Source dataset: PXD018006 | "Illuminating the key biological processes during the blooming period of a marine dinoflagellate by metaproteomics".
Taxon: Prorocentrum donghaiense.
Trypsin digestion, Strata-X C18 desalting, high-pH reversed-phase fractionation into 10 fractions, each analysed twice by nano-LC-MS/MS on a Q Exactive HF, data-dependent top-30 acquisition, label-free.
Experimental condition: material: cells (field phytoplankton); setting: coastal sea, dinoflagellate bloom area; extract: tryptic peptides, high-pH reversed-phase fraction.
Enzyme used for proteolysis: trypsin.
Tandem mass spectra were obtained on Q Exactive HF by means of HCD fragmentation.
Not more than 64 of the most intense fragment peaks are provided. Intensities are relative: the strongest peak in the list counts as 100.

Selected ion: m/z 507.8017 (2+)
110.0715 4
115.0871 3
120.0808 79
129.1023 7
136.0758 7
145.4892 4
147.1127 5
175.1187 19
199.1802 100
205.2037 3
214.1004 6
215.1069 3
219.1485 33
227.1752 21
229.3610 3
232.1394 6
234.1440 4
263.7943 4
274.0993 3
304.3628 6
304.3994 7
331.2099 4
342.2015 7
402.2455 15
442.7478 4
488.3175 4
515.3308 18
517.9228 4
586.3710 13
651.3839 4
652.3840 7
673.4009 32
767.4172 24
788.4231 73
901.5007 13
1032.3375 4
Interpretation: LLDSALAVGR (0.99)
Modified residues: none
Calculated monoisotopic mass: 1013.5869 Da
Matched intensity: 59%
Bonds covered: 9 of 9
Order taken from the database: none
Fragment annotation: 175.12 (y1) | 232.14 (y2) | 331.21 (y3) | 402.25 (y4) | 515.33 (y5) | 586.37 (y6) | 673.40 (y7) | 788.42 (y8) | 901.50 (y9) | 227.18 (b2) | 342.20 (b3) | 442.75 (y9-NH3++) | 199.18 (a2)